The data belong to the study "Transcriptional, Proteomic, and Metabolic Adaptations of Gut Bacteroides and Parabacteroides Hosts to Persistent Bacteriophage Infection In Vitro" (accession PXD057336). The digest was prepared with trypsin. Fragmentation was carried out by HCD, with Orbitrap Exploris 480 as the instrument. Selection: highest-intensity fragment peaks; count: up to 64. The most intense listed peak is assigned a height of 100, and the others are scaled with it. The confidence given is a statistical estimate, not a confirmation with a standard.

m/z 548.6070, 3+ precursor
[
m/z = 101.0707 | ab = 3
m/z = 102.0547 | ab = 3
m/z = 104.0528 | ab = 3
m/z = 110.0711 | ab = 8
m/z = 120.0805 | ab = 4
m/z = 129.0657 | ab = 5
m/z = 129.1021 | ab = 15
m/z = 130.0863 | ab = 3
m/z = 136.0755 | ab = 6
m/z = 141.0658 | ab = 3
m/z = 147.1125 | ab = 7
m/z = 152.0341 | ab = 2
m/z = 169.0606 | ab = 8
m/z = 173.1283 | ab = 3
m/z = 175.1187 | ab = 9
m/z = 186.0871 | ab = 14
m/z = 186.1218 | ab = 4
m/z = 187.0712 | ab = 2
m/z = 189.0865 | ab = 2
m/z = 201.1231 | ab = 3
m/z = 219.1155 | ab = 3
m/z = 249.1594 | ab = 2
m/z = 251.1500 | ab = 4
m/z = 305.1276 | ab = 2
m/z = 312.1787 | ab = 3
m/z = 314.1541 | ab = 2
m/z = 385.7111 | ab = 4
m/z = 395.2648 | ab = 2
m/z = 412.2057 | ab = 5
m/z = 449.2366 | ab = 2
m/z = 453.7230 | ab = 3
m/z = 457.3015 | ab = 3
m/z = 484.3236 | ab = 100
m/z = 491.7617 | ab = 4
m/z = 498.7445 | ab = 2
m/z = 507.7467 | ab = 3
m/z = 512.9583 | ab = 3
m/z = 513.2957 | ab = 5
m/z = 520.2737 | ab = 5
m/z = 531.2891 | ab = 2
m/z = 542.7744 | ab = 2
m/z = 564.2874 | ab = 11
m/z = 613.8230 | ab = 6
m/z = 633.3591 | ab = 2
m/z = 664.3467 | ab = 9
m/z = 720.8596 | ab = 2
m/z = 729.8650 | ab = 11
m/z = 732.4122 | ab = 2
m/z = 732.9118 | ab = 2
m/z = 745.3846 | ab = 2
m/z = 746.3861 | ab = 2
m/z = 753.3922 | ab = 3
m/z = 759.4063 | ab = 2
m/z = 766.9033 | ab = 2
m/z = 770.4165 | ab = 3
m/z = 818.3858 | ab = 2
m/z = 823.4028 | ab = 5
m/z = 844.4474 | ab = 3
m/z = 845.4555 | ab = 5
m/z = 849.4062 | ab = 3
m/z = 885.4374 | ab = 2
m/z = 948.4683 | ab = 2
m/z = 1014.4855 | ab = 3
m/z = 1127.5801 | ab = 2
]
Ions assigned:
- imm(Q), 101.0707
- imm(E), 102.0547
- imm(M), 104.0528
- imm(H), 110.0711
- b2-NH3, 169.0606
- y1, 175.1187
- b2, 186.0871
- y2, 312.1787
- y6(2+), 385.7111
- y3, 449.2366
- y8-H2O(2+), 498.7445
- y8(2+), 507.7467
- y4, 520.2737
- y9(2+), 564.2874
- y10(2+), 613.8230
- y5, 633.3591
- y11(2+), 664.3467
- y12-H2O(2+), 720.8596
- y12(2+), 729.8650
- y6-NH3, 753.3922
- y6, 770.4165
- y7, 885.4374
- y8, 1014.4855
- y9, 1127.5801
Proposed sequence: GQMTVLEDHIAHHR (99%)
Molecular formula: C69H110N24O21S
Precursor error: -0.4 ppm
Share of listed intensity explained: 34%
Bond coverage: 12 of 13
Measured neutral mass: 1642.799 Da
Residues the ladder does not order: G1-Q2